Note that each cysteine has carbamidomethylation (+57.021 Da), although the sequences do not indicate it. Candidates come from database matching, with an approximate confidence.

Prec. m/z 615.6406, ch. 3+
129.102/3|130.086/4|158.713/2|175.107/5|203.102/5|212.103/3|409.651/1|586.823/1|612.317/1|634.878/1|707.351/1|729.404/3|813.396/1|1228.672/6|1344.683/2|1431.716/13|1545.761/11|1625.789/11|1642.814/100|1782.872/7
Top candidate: TTPNSGDVQVTEDAVRR (confidence 90%)
Molecular formula: C74H125N25O30; Precursor mass error: -1.3 ppm; Intensity explained: 85%; From protein: General transcription factor IIF subunit 1 (GTF2F1, P35269); Organism: Homo sapiens
Peak identities: a2 175.107, b2 203.102, internal PN 212.103, y10++ 586.823, y13-H2O++ 707.351, y15-NH3++ 813.396, y12 1344.683, y13 1431.716, y14 1545.761, y15-NH3 1625.789, y15 1642.814

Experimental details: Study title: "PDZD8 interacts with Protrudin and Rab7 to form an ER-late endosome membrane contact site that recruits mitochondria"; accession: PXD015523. Sample: Homo sapiens. Conditions of this sample: strain: HCT116; material: cells; treatment: DSP crosslinking; extract: immunoprecipitation, on-bead tryptic digest. The protease here was trypsin. The instrument used was Q Exactive Plus. Fragment peaks have been charge-reduced to 1+ wherever their charge could be determined.